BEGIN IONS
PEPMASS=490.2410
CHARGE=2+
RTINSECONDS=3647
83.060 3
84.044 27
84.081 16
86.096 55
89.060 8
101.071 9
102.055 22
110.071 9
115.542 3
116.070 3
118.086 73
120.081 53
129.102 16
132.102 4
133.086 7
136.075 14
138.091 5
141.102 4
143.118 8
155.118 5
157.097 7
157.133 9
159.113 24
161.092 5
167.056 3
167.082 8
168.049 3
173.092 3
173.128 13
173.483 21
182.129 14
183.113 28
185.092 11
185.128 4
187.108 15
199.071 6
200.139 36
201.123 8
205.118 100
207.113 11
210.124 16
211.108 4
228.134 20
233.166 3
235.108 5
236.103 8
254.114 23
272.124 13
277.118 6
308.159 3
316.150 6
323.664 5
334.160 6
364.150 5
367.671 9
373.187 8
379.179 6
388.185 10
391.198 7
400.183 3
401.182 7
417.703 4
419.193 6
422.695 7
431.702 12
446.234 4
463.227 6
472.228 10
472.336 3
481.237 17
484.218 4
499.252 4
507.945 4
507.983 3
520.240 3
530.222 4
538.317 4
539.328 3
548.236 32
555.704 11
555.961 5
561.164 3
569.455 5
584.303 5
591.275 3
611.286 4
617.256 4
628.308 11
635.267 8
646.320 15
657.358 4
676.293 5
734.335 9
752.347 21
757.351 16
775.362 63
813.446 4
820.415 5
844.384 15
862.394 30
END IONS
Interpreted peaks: 118.09 is y1 +V, 205.12 is y2 +S, 334.16 is y3 +E, 752.35 is y7, 228.13 is b2 +QV, 499.25 is b5 +PSS, 646.32 is b6 +F, 775.36 is b7 +E, 862.39 is b8 +S, 187.11 is y2-H2O, 316.15 is y3-H2O, 734.34 is y7-H2O, 210.12 is b2-H2O, 211.11 is b2-NH3, 308.16 is b3-NH3, 628.31 is b6-H2O, 757.35 is b7-H2O, 844.38 is b8-H2O, 101.07 is a1, 200.14 is a2, 157.10 is int. PS-CO, 167.08 is int. PS-H2O, 185.09 is int. PS, 207.11 is int. SF-CO, 235.11 is int. SF, 254.11 is int. PSS-H2O, 272.12 is int. PSS, 277.12 is int. FE, 364.15 is int. SFE, 419.19 is int. PSSF, 548.24 is int. PSSFE, 635.27 is int. PSSFES, 84.04 is E-H2O immonium, 102.06 is E immonium, 120.08 is F immonium
Peptide matches:
1) QVPSSFESV [98%]
Chemical formula: C43H66N10O16 | Monoisotopic mass: 978.4658 Da | Precursor error: +1.7 ppm | Bonds covered: 5 of 8 | Protein match: Activating molecule in BECN1-regulated autophagy protein 1 (AMBRA1, Q9C0C7) | Location: 601-609 | Organism: Homo sapiens | Observed mass: 978.467 Da

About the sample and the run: organism=Homo sapiens. Experimental condition: run type: fraction series; strain: SK-N-MC expressing HLA-A*02:01; material: cells; health: Ewing sarcoma; treatment: interferon gamma; dose: 100 IU/mL; time: 24 h; extract: HLA class I peptides (bb7.2 immunoprecipitation); fraction: 7. Digestion enzyme: none used. How were the spectra acquired? On Orbitrap Fusion, using HCD.